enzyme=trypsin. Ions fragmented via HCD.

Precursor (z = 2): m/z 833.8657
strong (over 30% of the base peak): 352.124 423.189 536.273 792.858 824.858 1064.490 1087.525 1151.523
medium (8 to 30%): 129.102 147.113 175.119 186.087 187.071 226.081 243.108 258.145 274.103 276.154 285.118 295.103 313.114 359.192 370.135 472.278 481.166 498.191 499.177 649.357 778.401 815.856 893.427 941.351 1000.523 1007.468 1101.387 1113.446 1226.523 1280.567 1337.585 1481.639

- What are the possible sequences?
  QGGSGESGNDELLM(+15.99)EK
Estimated probability: 99%
Competing matches: nothing close

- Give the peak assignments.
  {"147.113": "y1+", "276.154": "y2+", "423.189": "y3+", "536.273": "y4+", "649.357": "y5+", "778.401": "y6+", "893.427": "y7+", "1007.468": "y8+", "1064.490": "y9+", "1151.523": "y10+", "1280.567": "y11+", "1337.585": "y12+", "1481.639": "y14+", "186.087": "b2+", "243.108": "b3+", "129.102": "y1-H2O+", "258.145": "y2-H2O+", "359.192": "y3-CH4SO+", "472.278": "y4-CH4SO+", "1087.525": "y10-CH4SO+", "226.081": "b3-NH3+", "313.114": "b4-NH3+", "370.135": "b5-NH3+", "498.191": "b6-H2O+", "499.177": "b6-NH3+", "1113.446": "b12-H2O+", "1226.523": "b13-H2O+", "824.858": "parent-H2O++", "187.071": "GE internal", "274.103": "SGE internal"}